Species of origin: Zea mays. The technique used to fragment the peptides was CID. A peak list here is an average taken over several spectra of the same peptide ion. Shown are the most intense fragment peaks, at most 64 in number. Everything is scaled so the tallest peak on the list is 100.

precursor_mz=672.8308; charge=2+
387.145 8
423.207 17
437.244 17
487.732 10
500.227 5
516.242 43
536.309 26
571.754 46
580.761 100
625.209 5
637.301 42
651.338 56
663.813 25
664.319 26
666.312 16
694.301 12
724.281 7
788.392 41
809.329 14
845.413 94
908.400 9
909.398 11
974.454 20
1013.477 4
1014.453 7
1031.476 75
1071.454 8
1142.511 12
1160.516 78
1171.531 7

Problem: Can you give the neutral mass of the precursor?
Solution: In daltons, 1343.647, from (m/z − 1.00728) × 2.

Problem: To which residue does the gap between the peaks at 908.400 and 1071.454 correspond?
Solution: The spacing of 163.054 matches tyrosine (Y), whose residue mass is 163.063.

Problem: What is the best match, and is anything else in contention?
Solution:
#1 AIEGEGHDVYVR - 99%

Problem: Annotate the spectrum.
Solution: 423.207: y7++, 437.244: y3, 487.732: y8++, 500.227: b5, 516.242: y9++, 536.309: y4, 571.754: y10-H2O++, 580.761: y10++, 637.301: y11++, 651.338: y5, 663.813: precursor-H2O++, 664.319: precursor-H2O++ isotope, 666.312: a7, 694.301: b7, 788.392: y6, 809.329: b8, 845.413: y7, 908.400: b9, 974.454: y8, 1014.453: y9-NH3, 1031.476: y9, 1071.454: b10, 1142.511: y10-H2O, 1160.516: y10

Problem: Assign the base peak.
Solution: Ion: y10++. m/z: 580.761. Corresponds to the last 10 residues (EGEGHDVYVR), charge 2+.

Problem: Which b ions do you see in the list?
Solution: b5, b7, b8, b9 and b10.

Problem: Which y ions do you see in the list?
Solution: y3, y4, y5, y6, y7, y8, y9, y10 and y11.